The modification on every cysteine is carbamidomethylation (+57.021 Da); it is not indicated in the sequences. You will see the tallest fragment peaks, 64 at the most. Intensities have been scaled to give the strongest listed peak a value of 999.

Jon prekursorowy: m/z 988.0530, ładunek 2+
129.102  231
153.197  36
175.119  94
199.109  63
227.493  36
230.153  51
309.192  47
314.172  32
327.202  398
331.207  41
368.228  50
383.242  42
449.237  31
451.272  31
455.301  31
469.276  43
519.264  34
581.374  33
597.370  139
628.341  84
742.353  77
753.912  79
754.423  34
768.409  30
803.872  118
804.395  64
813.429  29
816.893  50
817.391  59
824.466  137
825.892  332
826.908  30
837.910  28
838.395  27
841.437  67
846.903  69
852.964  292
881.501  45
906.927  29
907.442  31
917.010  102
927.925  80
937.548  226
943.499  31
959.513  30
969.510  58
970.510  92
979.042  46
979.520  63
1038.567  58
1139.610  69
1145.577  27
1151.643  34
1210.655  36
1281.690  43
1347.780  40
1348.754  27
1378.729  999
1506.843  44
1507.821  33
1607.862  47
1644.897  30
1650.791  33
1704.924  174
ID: AAKPTKPAASDLPVPAEGVR [secure, 99%]
Modified residues: none
Monoisotopic mass: 1974.0898 Da
Precursor error: +0.8 ppm
Intensity explained: 63%
Cleavages seen: 13 of 19
Precursor neutral mass: 1974.091 Da
Explained peaks: y1 175.119 | y3 331.207 | y6 628.341 | y8 824.466 | y9 937.548 | y11 1139.610 | y12 1210.655 | y13 1281.690 | y14 1378.729 | y15 1506.843 | y15++ 753.912 | y16 1607.862 | y17 1704.924 | y17++ 852.964 | y18++ 917.010 | b4 368.228 | b5 469.276 | b6 597.370 | b11 1038.567 | b12 1151.643 | b14 1347.780 | b17 1644.897 | b5-H2O 451.272 | p-H2O++ 979.042 | p-NH3++ 979.520 | PT internal 199.109 | KPT-H2O internal 309.192 | KPT internal 327.202 | KPTK internal 455.301

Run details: Species sampled: Bos taurus. Conditions of this sample: strain: Holstein; material: rumen epithelium. Digestion enzyme: trypsin. How were the spectra acquired? On Q Exactive HF, using HCD.